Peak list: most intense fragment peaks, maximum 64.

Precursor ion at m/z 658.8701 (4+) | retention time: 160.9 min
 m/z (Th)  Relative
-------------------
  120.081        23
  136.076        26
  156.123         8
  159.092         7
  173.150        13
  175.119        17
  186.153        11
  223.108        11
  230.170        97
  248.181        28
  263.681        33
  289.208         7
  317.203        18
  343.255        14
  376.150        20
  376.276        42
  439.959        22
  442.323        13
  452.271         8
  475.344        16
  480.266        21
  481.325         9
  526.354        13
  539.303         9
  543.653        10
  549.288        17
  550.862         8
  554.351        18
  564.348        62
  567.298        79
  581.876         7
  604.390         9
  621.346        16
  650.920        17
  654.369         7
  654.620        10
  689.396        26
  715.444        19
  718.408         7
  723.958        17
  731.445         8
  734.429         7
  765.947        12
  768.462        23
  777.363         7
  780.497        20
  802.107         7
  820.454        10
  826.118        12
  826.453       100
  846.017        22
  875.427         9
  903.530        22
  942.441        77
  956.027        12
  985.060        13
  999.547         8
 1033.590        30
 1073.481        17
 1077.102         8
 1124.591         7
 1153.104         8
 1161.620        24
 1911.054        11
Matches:
#1 [+229.1629]-SYSPYDMLESIRK[+229.1629]EVK[+229.1629]: near certain, 99%
Chemical formula: C110[13C]12H197N24[15N]3O34S
Mass error: -1.4 ppm
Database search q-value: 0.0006
Precursor neutral mass: 2631.451 Da
Order not fixed by the main ion series: S10-R12
Explained peaks: 376.276 y1 +K[+229.1629]; 475.344 y2 +V; 604.390 y3 +E; 481.325 y4^2 +K[+229.1629]; 439.959 y7^3 +SIR; 723.958 y8^2 +E; 780.497 y9^2 +L; 846.017 y10^2 +M; 564.348 y10^3; 903.530 y11^2 +D; 985.060 y12^2 +Y; 1033.590 y13^2 +P; 689.396 y13^3; 1077.102 y14^2 +S; 718.408 y14^3; 317.203 b1 +[+229.1629]-S; 480.266 b2 +Y; 567.298 b3 +S; 942.441 b6 +PYD; 1073.481 b7 +M; 550.862 y5-NH3^2; 650.920 y7-NH3^2; 715.444 y8-NH3^2; 549.288 b3-H2O; 289.208 a1; 452.271 a2; 539.303 a3; 654.369 parent-H2O^4; 654.620 parent-NH3^4; 376.150 PYD internal; 136.076 imm. Y; 230.170 tag ion

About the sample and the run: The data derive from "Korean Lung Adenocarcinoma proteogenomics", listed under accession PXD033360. The sample under study is from Homo sapiens. Experimental condition: material: lung tissue; clinical group: never-smoker lung adenocarcinoma without EGFR or ALK alteration; extract: tryptic peptides, high-pH reversed-phase fraction, global proteome; fraction: 15. Protease for the digest: trypsin. Spectra from Q Exactive, fragmentation method HCD.